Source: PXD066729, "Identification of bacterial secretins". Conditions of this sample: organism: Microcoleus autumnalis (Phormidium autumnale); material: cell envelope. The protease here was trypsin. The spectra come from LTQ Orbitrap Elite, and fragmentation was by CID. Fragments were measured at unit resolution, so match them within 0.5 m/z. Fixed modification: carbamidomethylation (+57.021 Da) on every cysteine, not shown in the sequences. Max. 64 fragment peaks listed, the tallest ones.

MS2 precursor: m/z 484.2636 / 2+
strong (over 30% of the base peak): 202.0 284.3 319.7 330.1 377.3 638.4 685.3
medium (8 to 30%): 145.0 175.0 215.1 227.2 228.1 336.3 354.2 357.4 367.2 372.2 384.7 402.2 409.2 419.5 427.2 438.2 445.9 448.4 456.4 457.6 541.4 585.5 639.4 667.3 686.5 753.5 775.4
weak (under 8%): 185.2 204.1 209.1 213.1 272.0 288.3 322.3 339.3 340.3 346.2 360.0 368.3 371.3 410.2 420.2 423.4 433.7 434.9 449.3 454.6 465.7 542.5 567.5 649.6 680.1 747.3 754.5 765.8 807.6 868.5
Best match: VDDPGPVLR
Match confidence: very strong
Chemical formula: C42H70N12O14 | Calculated monoisotopic mass: 966.5134 Da | Error: -0.8 ppm | Backbone bonds with an ion: 6 of 8 | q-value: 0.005 | Protein match: Organic solvent tolerance protein (MXAN_2708, Q1D8U8) | Measured neutral mass: 966.513 Da | Residues the ladder does not order: G5-V7
Peak identities:
- 175.0: y1
- 215.1: b2
- 288.3: y2
- 319.7: y6++
- 330.1: b3
- 377.3: y7++
- 409.2: b4-H2O
- 427.2: b4
- 541.4: y5
- 542.5: y5 iso1
- 638.4: y6
- 639.4: y6 iso1
- 753.5: y7
- 754.5: y7 iso1
- 775.4: b8-H2O
- 868.5: y8